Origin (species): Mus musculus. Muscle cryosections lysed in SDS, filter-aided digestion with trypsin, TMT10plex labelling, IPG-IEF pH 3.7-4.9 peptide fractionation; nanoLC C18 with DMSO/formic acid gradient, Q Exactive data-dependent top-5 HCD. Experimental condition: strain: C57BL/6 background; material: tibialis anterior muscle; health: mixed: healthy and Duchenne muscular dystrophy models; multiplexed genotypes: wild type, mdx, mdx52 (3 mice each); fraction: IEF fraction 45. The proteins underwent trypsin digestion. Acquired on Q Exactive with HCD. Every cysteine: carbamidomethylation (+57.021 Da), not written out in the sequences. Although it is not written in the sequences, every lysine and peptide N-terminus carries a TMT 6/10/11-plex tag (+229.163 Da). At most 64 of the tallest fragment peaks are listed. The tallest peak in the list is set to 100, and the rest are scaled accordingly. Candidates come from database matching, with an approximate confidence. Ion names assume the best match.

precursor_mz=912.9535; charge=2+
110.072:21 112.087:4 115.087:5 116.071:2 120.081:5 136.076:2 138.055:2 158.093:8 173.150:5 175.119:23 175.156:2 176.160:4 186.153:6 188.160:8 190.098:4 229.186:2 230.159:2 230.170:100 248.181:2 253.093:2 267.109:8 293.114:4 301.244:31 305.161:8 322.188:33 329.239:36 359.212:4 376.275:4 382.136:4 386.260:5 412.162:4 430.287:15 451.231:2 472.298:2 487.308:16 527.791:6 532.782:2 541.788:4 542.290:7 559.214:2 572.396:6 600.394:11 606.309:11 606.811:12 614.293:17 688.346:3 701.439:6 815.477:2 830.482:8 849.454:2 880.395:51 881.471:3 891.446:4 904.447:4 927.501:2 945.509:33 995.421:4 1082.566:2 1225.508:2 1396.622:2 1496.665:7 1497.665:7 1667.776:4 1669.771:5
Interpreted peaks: y1 = 175.12 | y2 = 322.19 | y3 = 451.23 | y4 = 614.29 | y6 = 880.40 | y7 = 995.42 | y9 = 1225.51 | y12 = 1496.67 | b1 = 329.24 | b2 = 430.29 | b3 = 487.31 | b4 = 600.39 | b5 = 701.44 | b6 = 830.48 | b7 = 945.51 | b8 = 1082.57 | b8^2 = 541.79 | b9^2 = 606.31 | y1-NH3 = 158.09 | y2-NH3 = 305.16 | b7-H2O = 927.50 | b8-H2O^2 = 532.78 | a1 = 301.24 | a4 = 572.40 | parent-NH3^2 = 904.45 | int(DH) = 253.09 | int(HE) = 267.11 | int(EY) = 293.11 | int(EDH) = 382.14 | int(HEYE) = 559.21 | Imm-H = 110.07 | Imm-R-NH3 = 112.09 | Imm-F = 120.08 | Imm-Y = 136.08 | intact tag = 230.17 | b9^2 13C = 606.81 | y12 13C = 1497.67
Proposed sequence: VTGLTEDHEYEFR
How sure: high
Other possibilities: none close
Modifications: only the fixed ones | Formula: C78[13C]4H122N19[15N]O27 | Calculated monoisotopic mass: 1823.8893 Da | Precursor mass error: +1.7 ppm | Share of listed intensity explained: 84% | Protein: Titin (Ttn, A2ASS6) | Taxon: Mus musculus | Precursor neutral mass: 1823.892 Da